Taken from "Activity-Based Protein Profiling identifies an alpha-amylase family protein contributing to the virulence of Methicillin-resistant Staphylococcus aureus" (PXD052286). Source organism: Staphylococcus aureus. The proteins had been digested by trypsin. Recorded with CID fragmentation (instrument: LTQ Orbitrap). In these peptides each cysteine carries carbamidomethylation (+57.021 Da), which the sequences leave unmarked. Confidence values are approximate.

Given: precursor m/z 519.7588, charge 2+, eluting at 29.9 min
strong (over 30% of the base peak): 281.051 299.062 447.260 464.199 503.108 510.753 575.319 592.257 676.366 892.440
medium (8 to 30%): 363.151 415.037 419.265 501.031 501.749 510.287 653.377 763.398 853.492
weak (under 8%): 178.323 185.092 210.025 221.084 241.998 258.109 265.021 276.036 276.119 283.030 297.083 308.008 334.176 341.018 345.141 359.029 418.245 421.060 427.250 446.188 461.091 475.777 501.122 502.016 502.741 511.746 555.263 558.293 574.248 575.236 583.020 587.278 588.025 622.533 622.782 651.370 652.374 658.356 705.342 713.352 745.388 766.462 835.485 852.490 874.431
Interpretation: YGLIQTSEQ, probability 99%
Mods: none; Molecular formula: C45H71N11O17; Monoisotopic mass: 1037.5029 Da; Mass error: +0.1 ppm; Matched intensity: 57%; Backbone bonds with an ion: 6 of 8; Protein match: Ribosome hibernation promotion factor (hpf, Q99VM3); Residues: 182-190; Taxon: Staphylococcus aureus; Observed mass: 1037.503 Da; Order not fixed by the main ion series: Y1-L3
Fragment annotation: 258.109 [y2-H2O] | 276.119 [y2] | 334.176 [b3] | 345.141 [y3-H2O] | 363.151 [y3] | 419.265 [a4] | 446.188 [y4-H2O] | 447.260 [b4] | 464.199 [y4] | 510.753 [parent-H2O 2+] | 558.293 [b5-NH3] | 574.248 [y5-H2O] | 575.236 [y5-NH3] | 575.319 [b5] | 592.257 [y5] | 658.356 [b6-H2O] | 676.366 [b6] | 705.342 [y6] | 745.388 [b7-H2O] | 763.398 [b7] | 874.431 [b8-H2O] | 892.440 [b8]